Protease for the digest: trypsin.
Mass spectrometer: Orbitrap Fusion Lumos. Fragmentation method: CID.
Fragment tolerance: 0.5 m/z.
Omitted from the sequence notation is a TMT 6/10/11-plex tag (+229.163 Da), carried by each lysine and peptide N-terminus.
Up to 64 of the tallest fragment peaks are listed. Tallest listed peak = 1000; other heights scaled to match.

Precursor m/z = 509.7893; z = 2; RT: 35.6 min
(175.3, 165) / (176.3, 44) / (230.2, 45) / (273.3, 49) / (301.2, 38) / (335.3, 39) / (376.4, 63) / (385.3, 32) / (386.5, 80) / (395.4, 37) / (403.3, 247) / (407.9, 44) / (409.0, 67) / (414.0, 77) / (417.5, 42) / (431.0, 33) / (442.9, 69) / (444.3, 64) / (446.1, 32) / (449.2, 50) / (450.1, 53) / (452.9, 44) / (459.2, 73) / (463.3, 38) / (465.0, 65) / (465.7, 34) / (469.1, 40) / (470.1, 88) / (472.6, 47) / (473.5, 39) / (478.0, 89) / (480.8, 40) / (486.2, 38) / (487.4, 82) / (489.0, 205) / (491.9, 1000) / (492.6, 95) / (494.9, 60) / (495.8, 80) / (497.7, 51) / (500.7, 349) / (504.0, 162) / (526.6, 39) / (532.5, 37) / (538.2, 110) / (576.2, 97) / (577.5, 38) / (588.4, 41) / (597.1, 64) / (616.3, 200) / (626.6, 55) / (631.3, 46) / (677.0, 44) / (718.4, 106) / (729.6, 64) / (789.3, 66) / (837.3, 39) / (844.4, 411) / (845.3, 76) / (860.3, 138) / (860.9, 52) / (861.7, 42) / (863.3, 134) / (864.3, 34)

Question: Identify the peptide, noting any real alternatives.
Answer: ASVEIDR [very strong]

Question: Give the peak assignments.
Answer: 175.3 y1+; 301.2 b1+; 385.3 y3-H2O+; 403.3 y3+; 487.4 b3+; 500.7 precursor-H2O++; 616.3 b4+; 631.3 y5+; 718.4 y6+; 729.6 b5+; 844.4 b6+; 845.3 b6+ iso1

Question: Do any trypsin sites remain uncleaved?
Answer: Missed cleavages: none.

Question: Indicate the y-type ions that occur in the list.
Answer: y1, y3, y5 and y6.

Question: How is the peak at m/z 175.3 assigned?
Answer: The signal at m/z 175.3 corresponds to y1+, namely the last residue (R), charge 1+.